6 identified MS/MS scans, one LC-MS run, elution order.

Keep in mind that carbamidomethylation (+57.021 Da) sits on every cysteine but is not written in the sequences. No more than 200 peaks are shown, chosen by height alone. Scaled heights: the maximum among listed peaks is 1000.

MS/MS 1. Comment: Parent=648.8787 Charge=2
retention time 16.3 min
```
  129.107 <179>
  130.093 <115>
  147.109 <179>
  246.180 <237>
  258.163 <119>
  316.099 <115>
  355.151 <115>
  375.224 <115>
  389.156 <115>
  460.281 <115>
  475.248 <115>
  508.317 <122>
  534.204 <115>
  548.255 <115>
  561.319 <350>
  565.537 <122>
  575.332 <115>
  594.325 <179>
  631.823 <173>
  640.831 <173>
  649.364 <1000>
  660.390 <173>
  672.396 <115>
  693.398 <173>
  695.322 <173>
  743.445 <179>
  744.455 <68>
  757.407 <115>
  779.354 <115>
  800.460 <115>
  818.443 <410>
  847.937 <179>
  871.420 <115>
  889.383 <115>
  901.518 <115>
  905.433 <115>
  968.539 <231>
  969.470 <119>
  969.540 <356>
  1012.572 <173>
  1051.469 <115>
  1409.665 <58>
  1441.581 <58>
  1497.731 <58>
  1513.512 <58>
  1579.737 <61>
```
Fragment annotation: 968.539 y9, 743.445 y7, 375.224 y3, 575.332 y5, 672.396 y6, 744.455 y7 13C
Proposed sequence: LSKPQAPTVVEK (0.90)
Modifications: none
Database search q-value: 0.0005
Measured neutral mass: 1295.743 Da

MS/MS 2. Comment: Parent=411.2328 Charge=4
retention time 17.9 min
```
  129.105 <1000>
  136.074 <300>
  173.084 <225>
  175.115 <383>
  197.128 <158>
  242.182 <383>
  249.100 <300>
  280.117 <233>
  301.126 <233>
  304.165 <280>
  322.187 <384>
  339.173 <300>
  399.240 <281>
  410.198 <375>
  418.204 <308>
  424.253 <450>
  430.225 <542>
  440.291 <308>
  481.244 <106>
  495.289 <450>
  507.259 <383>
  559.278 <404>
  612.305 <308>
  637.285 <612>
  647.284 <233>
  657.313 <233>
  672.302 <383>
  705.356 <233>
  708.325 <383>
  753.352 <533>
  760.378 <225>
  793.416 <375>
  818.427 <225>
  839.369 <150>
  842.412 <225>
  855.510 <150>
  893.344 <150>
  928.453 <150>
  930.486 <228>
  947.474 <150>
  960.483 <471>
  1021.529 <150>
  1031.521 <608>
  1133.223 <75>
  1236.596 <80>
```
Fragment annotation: 1031.521 y9, 430.225 y7^2, 960.483 y8, 495.289 b5-NH3, 242.182 b2, 507.259 y9-H2O^2, 672.302 y5-NH3, 418.204 y3, 304.165 y2, 842.412 y7-NH3
Proposed sequence: LKAAQVATGIRDNER (0.90)
Modifications: none
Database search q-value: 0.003
Measured neutral mass: 1640.902 Da

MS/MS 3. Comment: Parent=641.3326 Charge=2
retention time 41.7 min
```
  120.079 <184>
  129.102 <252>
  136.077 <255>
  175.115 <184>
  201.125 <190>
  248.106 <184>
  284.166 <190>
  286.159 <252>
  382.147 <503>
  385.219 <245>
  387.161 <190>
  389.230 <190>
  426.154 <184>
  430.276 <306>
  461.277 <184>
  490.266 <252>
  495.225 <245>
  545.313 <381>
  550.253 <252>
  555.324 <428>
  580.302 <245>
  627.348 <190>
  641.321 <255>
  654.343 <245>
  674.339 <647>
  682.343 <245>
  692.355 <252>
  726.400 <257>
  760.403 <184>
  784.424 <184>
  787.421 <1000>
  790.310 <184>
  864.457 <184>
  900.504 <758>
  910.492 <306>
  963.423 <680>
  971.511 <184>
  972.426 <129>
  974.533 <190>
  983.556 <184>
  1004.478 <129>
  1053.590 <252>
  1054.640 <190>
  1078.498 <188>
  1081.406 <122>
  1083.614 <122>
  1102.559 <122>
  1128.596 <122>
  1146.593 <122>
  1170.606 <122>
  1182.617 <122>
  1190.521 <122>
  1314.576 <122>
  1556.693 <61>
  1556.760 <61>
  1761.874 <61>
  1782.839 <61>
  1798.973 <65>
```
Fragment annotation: 787.421 y7, 900.504 y8, 674.339 y6, 382.147 b3, 545.313 y5, 430.276 y4, 136.077 Imm-Y, 641.321 precursor^2, 385.219 y7-H2O^2, 495.225 b4, 175.115 y1
Proposed sequence: YAM(ox)LIEDGVVR (0.99)
Modifications: oxidation on M3
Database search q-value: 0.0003
Measured neutral mass: 1280.651 Da

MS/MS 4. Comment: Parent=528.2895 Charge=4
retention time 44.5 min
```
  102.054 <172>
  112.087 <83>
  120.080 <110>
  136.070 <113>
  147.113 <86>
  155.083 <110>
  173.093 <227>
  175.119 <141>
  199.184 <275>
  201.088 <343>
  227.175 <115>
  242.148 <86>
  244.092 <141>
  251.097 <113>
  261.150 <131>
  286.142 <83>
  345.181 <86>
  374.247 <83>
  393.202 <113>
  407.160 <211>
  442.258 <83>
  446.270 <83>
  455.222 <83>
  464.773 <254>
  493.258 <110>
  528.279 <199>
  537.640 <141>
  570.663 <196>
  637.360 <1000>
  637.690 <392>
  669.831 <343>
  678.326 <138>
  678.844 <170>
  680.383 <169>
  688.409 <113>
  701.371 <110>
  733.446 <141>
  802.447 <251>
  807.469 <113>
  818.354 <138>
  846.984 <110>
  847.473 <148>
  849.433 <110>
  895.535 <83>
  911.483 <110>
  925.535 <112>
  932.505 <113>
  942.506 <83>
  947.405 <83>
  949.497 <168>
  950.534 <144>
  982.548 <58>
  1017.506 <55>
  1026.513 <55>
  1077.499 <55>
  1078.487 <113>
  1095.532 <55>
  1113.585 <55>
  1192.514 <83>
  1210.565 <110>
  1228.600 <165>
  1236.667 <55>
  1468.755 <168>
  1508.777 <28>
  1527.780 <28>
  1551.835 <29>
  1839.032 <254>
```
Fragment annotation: 637.360 y16^3, 637.690 y16^3 13C, 201.088 b2, 464.773 y7^2, 1839.032 y15, 173.093 a2, 570.663 y14^3, 680.383 y17^3, 175.119 y1, 537.640 y13^3, 846.984 y14-NH3^2, 112.087 Imm-R-NH3, 442.258 y3-NH3
Proposed sequence: AEAEVANLRLDLVEQQRR (0.90)
Modifications: none
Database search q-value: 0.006
Measured neutral mass: 2109.129 Da

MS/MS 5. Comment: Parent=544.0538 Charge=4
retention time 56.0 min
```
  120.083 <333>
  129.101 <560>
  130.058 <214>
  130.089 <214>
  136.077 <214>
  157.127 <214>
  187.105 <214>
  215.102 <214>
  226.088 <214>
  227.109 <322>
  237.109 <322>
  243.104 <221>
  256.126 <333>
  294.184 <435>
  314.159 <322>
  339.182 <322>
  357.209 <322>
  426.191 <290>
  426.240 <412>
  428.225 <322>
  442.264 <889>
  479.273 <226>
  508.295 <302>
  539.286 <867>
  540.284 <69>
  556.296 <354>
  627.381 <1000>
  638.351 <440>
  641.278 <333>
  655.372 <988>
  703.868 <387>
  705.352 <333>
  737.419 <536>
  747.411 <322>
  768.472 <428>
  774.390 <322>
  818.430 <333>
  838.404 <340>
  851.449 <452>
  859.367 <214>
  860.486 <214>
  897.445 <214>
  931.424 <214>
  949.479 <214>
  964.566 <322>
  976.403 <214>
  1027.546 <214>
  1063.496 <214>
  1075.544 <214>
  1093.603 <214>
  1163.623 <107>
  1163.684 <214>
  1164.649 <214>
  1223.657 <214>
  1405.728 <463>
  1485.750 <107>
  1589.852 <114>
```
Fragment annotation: 627.381 a6, 655.372 b6, 442.264 b4, 539.286 b5-NH3, 129.101 y1-H2O, 737.419 y6, 1405.728 y12, 851.449 y7, 638.351 b6-NH3, 294.184 y2, 768.472 b7, 426.240 y7^2, 556.296 b5, 120.083 Imm-F, 357.209 int. DKL, 130.089 y1-NH3, 1163.623 y10, 540.284 b5-NH3 13C
Proposed sequence: KDVVNVLNQAQLNSDKLFK (0.90)
Modifications: none
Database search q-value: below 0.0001
Protein's organism: Cyprinus carpio
Measured neutral mass: 2172.186 Da

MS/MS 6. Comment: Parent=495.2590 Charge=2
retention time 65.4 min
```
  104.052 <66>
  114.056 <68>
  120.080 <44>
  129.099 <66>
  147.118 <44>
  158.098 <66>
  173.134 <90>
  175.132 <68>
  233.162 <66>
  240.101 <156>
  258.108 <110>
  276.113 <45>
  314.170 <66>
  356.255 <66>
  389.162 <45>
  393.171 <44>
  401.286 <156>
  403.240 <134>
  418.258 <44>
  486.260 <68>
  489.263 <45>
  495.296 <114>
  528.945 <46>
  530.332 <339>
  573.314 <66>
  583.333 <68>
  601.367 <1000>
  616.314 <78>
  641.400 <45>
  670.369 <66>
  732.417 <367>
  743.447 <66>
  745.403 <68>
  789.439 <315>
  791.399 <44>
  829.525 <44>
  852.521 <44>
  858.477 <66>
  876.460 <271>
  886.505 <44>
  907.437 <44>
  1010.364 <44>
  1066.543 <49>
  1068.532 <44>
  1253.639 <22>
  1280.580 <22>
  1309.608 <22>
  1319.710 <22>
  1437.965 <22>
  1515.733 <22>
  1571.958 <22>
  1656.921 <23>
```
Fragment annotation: 601.367 y5, 732.417 y6, 530.332 y4, 789.439 y7, 876.460 y8, 240.101 b3-H2O, 401.286 y3, 258.108 b3, 114.056 b1, 486.260 precursor-H2O^2, 104.052 Imm-M, 314.170 int. AEL
Proposed sequence: (ac)-ASGMAELLR (0.99)
Modifications: acetylation on the N-terminus
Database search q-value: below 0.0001
Measured neutral mass: 988.503 Da

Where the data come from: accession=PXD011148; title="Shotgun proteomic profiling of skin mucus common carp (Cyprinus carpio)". The biological source of the sample is Cyprinus carpio. Conditions of this sample: material: skin mucus; treatment: non-exposed control; group: non-exposed control. Proteins were proteolysed with trypsin. MS instrument: TripleTOF 5600.